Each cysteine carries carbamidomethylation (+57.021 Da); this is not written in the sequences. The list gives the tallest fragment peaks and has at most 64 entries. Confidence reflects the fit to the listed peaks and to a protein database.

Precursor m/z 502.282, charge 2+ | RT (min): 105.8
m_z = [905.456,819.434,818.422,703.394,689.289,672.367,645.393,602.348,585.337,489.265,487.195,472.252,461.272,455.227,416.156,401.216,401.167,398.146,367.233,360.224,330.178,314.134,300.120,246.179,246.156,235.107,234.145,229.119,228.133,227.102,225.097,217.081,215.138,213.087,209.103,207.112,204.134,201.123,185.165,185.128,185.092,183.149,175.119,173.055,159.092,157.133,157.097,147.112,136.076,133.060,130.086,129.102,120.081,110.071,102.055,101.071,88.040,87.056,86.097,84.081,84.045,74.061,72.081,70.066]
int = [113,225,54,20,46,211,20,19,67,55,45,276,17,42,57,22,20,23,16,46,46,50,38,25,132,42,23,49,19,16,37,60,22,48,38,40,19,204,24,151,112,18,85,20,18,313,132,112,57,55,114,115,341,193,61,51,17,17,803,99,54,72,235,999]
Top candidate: ALFSLPEAR (confidence 99%)
Matched intensity: 62% | Backbone bonds with an ion: 6 of 8 | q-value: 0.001 | Measured neutral mass: 1002.549 Da | Cleavage: one end was not made by the enzyme
Peak labels: {"P immonium": 70.066, "E-H2O immonium": 84.045, "L/I immonium": 86.097, "E immonium": 102.055, "F immonium": 120.081, "a2": 157.133, "y1": 175.119, "b2": 185.128, "internal SL": 201.123, "internal FS-CO": 207.112, "internal PE": 227.102, "internal FS": 235.107, "y2": 246.156, "b4-H2O": 401.216, "y4-NH3": 455.227, "internal LFSL": 461.272, "y4": 472.252, "y5": 585.337, "y6": 672.367, "y7": 819.434}

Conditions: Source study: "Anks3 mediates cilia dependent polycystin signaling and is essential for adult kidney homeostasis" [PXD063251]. Taxon: Mus musculus. Proteins were cut into peptides with trypsin. Measurements were performed with Q Exactive Plus as the instrument.